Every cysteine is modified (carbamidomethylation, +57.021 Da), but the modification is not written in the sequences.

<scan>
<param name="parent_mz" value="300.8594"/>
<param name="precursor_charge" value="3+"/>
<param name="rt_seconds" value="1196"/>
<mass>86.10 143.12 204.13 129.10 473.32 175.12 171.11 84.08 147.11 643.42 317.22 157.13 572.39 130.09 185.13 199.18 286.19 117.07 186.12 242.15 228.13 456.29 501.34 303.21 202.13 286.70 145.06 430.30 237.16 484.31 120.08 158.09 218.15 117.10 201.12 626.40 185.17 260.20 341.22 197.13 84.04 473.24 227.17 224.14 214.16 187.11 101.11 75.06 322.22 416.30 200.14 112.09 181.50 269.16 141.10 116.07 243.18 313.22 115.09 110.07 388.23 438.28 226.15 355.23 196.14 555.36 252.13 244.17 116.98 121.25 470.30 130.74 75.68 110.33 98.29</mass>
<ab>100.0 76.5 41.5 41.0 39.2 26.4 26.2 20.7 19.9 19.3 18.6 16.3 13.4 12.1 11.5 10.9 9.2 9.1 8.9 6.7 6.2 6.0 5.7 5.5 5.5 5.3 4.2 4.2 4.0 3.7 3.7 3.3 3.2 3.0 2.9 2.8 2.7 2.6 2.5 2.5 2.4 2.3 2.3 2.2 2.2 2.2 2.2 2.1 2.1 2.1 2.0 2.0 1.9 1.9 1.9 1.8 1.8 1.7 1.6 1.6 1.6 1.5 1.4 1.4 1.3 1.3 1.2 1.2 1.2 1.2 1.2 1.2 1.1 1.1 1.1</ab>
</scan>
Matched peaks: 84.08 [imm. K-NH3], 86.10 [imm. L/I], 101.11 [imm. K], 112.09 [imm. R-NH3], 117.07 [a2], 145.06 [b2], 158.09 [y1-NH3], 175.12 [y1], 200.14 [y3-NH3^2], 228.13 [internal AVG], 237.16 [y4^2], 242.15 [internal GIA], 286.19 [y2-NH3], 286.70 [y5^2], 303.21 [y2], 322.22 [y6^2], 341.22 [internal GIAV], 416.30 [y3], 456.29 [y4-NH3], 473.32 [y4], 555.36 [y5-NH3], 572.39 [y5], 626.40 [y6-NH3], 643.42 [y6]
Suggested sequence: SGIAVGLKR
Certainty: 99%
Monoisotopic mass: 899.5553 Da
Error: +1.2 ppm
Matched intensity: 44%
Bonds covered: 7 of 8
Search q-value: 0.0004
Protein: 60S ribosomal protein L36 (RPL36, A0A125YHS3)
Residues: 2-10
Organism: Toxoplasma gondii
Observed mass: 899.556 Da
Order not shown by the fragments: S1-G2

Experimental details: The specimen is from Toxoplasma gondii ME49. Sample conditions: strain: ME49; extract: in-gel tryptic digest. Protease: trypsin. Measurements were performed with Orbitrap Eclipse as the instrument.